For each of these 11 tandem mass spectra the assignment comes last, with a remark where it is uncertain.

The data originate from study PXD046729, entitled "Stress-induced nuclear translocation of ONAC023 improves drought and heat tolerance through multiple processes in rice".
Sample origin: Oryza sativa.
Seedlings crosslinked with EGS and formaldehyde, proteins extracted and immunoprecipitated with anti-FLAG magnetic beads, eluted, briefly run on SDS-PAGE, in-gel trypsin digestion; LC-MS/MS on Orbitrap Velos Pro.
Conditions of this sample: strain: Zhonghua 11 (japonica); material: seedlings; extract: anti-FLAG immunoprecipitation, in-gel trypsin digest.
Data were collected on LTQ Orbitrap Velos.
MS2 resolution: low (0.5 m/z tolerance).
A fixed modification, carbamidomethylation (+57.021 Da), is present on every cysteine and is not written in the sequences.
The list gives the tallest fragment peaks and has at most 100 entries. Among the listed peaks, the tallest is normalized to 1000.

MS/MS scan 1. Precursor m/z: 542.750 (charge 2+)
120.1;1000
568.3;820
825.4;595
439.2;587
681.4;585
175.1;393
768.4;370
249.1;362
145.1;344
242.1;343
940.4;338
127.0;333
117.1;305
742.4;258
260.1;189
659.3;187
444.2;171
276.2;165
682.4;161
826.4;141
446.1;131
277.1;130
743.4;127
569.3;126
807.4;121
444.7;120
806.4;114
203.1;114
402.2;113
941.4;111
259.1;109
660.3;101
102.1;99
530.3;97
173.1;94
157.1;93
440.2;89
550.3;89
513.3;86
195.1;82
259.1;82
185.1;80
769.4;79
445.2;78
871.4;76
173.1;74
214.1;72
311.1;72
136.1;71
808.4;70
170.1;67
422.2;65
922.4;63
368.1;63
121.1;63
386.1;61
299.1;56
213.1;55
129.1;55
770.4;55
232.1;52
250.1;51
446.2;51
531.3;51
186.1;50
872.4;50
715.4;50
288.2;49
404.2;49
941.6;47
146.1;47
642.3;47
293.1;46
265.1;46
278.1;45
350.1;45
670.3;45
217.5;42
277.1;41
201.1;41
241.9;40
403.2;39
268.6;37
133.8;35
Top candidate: S[+79.9663]M[+15.9949]SLHKAGR via the M+2 peak
Chance of being right: 0.98
Alternative assignments: -
Matched intensity: 22% | Precursor neutral mass: 1083.485 Da (M+2 peak)
Annotated peaks: [(175.1, "y1"), (232.1, "y2"), (568.3, "y5"), (681.4, "y6"), (768.4, "y7"), (402.2, "b3"), (157.1, "y1-H2O"), (214.1, "y2-H2O"), (403.2, "b3 isotope"), (569.3, "y5 isotope"), (769.4, "y7 isotope")]

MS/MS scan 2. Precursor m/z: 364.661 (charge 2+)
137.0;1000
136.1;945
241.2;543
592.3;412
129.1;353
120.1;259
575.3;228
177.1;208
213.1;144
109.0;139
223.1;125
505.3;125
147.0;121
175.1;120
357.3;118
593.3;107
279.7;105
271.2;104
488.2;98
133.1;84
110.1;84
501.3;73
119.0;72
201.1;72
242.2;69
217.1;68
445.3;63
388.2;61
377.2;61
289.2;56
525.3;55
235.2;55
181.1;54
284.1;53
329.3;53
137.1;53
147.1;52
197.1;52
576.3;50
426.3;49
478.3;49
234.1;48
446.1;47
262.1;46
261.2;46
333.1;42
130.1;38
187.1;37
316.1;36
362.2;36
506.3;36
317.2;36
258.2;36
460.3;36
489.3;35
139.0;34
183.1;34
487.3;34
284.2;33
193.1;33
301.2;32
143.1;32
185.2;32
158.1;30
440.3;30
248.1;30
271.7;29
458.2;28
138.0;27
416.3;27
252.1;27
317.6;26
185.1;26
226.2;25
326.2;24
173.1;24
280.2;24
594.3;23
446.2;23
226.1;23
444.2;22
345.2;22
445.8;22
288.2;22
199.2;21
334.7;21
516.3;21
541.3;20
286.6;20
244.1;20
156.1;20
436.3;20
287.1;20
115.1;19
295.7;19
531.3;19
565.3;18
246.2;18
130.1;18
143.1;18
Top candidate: not identified
Precursor neutral mass: 727.307 Da

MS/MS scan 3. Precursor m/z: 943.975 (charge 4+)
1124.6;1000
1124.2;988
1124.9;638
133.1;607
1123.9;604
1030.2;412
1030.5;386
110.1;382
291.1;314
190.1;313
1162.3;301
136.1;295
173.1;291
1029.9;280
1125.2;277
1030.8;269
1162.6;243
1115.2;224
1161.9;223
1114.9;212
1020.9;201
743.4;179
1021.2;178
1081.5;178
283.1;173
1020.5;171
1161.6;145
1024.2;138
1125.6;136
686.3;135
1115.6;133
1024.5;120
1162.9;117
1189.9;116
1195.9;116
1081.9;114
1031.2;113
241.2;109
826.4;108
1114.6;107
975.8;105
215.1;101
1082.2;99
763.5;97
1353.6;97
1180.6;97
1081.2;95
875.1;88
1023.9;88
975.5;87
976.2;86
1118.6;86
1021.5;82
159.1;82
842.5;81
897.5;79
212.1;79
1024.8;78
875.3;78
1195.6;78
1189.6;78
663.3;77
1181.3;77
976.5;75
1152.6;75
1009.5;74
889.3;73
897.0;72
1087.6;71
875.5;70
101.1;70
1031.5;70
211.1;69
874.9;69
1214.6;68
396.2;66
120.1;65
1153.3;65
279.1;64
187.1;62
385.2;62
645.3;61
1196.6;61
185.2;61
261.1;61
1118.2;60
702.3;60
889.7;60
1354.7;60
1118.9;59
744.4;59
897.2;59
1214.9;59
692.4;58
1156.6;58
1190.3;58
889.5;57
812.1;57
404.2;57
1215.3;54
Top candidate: unknown
Precursor neutral mass: 3771.871 Da

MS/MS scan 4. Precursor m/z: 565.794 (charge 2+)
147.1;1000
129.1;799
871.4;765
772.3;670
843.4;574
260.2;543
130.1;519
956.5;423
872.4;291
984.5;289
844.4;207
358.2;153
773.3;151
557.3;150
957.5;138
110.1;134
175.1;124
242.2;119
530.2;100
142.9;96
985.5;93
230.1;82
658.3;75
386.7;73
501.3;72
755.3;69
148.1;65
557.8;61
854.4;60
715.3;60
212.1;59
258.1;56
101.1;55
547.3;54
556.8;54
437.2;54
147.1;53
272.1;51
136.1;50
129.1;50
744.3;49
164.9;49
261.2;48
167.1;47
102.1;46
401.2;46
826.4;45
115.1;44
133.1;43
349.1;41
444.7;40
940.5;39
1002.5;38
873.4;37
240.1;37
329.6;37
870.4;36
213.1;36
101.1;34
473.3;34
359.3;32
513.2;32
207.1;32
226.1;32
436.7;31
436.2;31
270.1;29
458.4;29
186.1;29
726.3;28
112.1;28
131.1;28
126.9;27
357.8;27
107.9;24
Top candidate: EEVLRY[+79.9663]IK via the M+1 peak
Chance of being right: 0.90
Alternative assignments: -
Matched intensity: 47% | Precursor neutral mass: 1129.573 Da (M+1 peak)
Annotated peaks: [(147.1, "y1"), (260.2, "y2"), (772.3, "y5"), (386.7, "y5^2+"), (871.4, "y6"), (358.2, "b3"), (870.4, "b6"), (129.1, "y1-H2O"), (242.2, "y2-H2O"), (359.3, "b3 isotope"), (773.3, "y5 isotope"), (872.4, "y6 isotope")]

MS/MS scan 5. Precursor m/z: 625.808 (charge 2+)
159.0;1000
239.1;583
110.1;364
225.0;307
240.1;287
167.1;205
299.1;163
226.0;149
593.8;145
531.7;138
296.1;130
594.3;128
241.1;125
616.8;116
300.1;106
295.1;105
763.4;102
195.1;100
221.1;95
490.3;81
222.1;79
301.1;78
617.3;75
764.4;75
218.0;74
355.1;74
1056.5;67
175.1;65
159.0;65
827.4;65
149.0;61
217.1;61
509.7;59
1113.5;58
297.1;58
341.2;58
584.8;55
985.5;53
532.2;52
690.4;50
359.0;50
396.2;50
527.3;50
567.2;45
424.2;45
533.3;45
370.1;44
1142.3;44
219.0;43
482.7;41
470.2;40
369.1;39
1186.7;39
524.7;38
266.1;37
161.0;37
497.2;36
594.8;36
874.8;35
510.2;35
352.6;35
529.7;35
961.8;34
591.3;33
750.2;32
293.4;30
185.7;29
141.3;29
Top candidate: no confident match
Precursor neutral mass: 1249.601 Da

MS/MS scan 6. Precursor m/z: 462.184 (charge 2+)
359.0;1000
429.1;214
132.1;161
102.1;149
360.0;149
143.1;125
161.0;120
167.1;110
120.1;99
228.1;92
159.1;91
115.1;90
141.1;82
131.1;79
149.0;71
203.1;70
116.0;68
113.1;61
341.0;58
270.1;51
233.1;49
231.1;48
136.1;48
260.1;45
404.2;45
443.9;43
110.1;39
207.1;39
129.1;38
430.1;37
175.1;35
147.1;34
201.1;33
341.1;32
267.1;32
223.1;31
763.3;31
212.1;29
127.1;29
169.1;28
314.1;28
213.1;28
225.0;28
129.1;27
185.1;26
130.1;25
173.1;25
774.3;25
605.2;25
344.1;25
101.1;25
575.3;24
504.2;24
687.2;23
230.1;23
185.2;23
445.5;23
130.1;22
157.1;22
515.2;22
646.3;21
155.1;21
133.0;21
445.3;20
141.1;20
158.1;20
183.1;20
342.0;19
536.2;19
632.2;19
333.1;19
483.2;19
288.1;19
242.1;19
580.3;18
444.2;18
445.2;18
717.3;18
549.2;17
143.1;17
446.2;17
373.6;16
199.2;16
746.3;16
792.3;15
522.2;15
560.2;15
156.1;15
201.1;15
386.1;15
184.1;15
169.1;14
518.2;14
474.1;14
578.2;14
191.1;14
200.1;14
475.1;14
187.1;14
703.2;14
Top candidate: unknown
Precursor neutral mass: 922.353 Da

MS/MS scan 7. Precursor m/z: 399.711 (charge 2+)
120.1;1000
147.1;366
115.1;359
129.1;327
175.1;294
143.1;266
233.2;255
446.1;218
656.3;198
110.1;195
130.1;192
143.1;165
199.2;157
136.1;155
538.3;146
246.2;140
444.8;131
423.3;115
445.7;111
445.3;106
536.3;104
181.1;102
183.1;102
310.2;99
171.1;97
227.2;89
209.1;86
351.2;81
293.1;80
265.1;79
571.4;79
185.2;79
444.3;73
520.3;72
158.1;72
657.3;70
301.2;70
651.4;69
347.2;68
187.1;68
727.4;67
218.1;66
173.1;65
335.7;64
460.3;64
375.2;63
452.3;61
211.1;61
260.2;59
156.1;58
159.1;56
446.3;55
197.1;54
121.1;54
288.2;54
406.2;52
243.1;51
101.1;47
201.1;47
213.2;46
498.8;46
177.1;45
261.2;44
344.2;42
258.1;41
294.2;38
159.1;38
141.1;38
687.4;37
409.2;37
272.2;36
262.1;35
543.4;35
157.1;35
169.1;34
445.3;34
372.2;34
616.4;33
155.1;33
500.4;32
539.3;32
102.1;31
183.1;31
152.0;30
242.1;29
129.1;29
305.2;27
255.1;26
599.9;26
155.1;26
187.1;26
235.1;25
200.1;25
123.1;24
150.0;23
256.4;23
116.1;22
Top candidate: no peptide assigned
Precursor neutral mass: 797.407 Da

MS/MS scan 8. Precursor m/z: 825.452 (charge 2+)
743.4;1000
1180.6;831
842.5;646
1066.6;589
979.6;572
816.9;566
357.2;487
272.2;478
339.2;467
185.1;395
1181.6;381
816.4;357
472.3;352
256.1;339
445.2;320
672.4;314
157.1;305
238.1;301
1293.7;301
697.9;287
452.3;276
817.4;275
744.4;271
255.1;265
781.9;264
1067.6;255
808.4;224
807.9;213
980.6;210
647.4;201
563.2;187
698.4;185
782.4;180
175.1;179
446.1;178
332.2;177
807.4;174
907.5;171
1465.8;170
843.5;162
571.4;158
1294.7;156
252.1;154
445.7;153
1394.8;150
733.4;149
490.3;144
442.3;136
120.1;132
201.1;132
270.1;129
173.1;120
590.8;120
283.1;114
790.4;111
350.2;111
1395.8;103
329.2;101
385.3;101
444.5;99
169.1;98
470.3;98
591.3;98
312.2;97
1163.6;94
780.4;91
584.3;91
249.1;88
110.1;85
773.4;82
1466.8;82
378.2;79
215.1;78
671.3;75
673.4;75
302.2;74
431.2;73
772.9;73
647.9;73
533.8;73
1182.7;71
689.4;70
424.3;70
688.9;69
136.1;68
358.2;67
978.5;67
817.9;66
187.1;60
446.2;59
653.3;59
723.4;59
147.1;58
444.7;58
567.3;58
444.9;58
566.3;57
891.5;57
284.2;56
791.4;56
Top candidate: [+42.0106]-KWLLKLDEILT[+79.9663]R
Chance of being right: 0.50
Alternative assignments: K[+42.0106]WLLKLDEILT[+79.9663]R (prob. 0.45)
Precursor neutral mass: 1648.889 Da
Annotated peaks for the first candidate: [(175.1, "y1"), (1180.6, "y9"), (590.8, "y9^2+"), (1293.7, "y10"), (647.4, "y10^2+"), (357.2, "b2"), (470.3, "b3"), (157.1, "y1-H2O"), (808.4, "y6-H2O"), (339.2, "b2-H2O"), (566.3, "b4-NH3"), (807.4, "b6-NH3"), (689.4, "b11-H3PO4^2+"), (329.2, "a2"), (442.3, "a3"), (452.3, "b3-H2O or y3-NH3"), (1163.6, "b9-H2O or y9-NH3"), (816.4, "prec-H2O^2+"), (358.2, "b2 isotope")]

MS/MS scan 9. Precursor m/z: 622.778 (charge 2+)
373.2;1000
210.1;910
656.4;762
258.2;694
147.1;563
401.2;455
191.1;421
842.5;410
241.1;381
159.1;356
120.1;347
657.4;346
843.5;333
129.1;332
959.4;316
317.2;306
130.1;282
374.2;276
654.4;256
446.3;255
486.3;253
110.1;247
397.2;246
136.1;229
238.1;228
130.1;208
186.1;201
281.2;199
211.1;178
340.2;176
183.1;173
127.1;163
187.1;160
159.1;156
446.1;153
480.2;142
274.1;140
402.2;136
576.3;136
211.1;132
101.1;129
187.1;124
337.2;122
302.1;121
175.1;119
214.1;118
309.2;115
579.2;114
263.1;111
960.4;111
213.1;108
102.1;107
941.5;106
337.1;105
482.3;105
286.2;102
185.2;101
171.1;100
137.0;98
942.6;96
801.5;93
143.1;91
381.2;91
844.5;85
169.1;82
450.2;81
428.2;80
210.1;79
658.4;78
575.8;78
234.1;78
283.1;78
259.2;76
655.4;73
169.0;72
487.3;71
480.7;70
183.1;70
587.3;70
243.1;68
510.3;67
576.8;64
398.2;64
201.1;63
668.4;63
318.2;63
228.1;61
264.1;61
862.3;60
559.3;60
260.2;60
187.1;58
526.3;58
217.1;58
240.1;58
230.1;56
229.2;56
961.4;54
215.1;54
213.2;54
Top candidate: no confident match
Precursor neutral mass: 1243.541 Da

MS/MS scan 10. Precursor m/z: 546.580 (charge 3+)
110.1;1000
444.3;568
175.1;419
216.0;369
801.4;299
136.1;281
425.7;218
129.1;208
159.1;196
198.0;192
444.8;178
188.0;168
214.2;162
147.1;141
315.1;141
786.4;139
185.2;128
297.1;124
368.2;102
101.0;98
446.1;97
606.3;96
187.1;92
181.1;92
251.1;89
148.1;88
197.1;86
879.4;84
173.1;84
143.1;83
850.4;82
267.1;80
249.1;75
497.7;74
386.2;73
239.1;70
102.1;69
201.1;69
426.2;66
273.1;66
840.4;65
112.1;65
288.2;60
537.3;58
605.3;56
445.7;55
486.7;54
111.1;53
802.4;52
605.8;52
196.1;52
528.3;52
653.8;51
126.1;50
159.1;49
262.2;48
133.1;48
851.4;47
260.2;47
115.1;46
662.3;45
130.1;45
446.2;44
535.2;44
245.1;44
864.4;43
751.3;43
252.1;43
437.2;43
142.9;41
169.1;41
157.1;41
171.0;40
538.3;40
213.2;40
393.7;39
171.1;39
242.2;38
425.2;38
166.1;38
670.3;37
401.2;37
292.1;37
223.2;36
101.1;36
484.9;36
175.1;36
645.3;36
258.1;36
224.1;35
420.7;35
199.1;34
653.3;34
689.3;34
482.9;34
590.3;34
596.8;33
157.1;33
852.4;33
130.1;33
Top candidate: unassigned
Precursor neutral mass: 1636.718 Da

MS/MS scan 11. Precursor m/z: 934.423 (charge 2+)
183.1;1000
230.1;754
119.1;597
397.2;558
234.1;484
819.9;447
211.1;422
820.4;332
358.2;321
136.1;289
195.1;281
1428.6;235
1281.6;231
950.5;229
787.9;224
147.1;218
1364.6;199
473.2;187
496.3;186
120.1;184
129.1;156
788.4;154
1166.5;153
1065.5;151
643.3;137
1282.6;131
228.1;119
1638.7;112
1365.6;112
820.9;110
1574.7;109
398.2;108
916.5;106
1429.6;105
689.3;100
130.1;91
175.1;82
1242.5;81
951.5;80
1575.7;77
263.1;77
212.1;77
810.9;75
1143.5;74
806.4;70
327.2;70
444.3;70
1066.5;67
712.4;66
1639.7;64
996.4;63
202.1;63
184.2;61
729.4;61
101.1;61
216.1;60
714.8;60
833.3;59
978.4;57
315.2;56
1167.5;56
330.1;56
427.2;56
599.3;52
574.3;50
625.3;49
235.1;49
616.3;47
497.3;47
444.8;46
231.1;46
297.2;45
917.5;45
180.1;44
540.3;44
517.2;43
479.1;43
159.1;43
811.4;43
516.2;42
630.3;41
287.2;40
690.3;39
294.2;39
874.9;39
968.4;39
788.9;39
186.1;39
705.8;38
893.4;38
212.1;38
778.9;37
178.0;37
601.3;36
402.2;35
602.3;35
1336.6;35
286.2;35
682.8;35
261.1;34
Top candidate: T[+79.9663]FTM[+15.9949]M[+15.9949]LPNAVPRYSK
Chance of being right: 0.90
Alternative assignments: TFT[+79.9663]M[+15.9949]M[+15.9949]LPNAVPRYSK (prob. 0.05)
Matched intensity: 22% | Precursor neutral mass: 1866.831 Da
Annotated peaks for the first candidate: [(147.1, "y1"), (234.1, "y2"), (397.2, "y3"), (820.4, "y7"), (129.1, "y1-H2O"), (216.1, "y2-H2O"), (231.1, "b2-H3PO4"), (479.1, "b4-H3PO4"), (950.5, "b8-H3PO4"), (402.2, "a3"), (916.5, "y8-H2O or b7-H2O"), (136.1, "immonium Y"), (398.2, "y3 isotope"), (951.5, "b8-H3PO4 isotope")]